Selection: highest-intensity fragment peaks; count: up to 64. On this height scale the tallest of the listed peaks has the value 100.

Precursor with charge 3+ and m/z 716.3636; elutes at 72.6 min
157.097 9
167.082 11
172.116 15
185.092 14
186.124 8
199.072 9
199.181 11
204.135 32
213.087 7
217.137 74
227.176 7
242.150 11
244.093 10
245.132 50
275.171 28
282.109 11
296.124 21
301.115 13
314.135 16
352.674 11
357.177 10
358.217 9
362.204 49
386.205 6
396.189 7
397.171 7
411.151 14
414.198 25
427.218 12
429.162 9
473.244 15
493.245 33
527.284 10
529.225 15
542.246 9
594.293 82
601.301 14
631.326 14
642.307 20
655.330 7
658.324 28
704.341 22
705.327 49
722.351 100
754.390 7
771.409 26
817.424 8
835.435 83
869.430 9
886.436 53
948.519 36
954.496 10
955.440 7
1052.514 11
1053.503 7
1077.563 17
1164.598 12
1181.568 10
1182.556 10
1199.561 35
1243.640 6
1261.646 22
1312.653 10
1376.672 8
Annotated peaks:
| m/z | ion |
|---|---|
| 204.135 | y2 |
| 275.171 | y3 |
| 362.204 | y4 |
| 493.245 | y5 |
| 594.293 | y6 |
| 722.351 | y7 |
| 835.435 | y8 |
| 948.519 | y9 |
| 1077.563 | y10 |
| 1164.598 | y11 |
| 1261.646 | y12 |
| 631.326 | y12++ |
| 1376.672 | y13 |
| 245.132 | b2 |
| 358.217 | b3 |
| 473.244 | b4 |
| 601.301 | b5 |
| 658.324 | b6 |
| 771.409 | b7 |
| 886.436 | b8 |
| 1199.561 | b11 |
| 1312.653 | b12 |
| 186.124 | y2-H2O |
| 704.341 | y7-H2O |
| 705.327 | y7-NH3 |
| 352.674 | y7-H2O++ |
| 817.424 | y8-H2O |
| 1243.640 | y12-H2O |
| 1052.514 | b10-H2O |
| 1053.503 | b10-NH3 |
| 217.137 | a2 |
| 157.097 | int PS-CO |
| 167.082 | int PS-H2O |
| 185.092 | int PS |
| 199.181 | int IL-CO |
| 213.087 | int DP |
| 227.176 | int IL |
| 242.150 | int LQ |
| 244.093 | int DQ |
| 296.124 | int PSE-H2O |
| 301.115 | int DQG |
| 314.135 | int PSE |
| 357.177 | int LDQ |
| 414.198 | int LDQG |
| 427.218 | int PSEL |
| 429.162 | int DPSE |
Matches:
1. MILDQGIDPSELLQTMSAGK | very strong, 99%
Chemical formula: C91H155N23O32S2
Theoretical neutral mass: 2146.0650 Da
Precursor mass error: +1.9 ppm
Backbone bonds with an ion: 17 of 19
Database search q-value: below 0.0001
Residues whose order the peaks leave open: M1-I2, G19-K20

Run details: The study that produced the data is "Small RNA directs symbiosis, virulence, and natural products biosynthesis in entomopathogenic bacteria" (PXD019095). The sample was sourced from Photorhabdus laumondii. Digested with trypsin. The spectra were recorded on Q Exactive.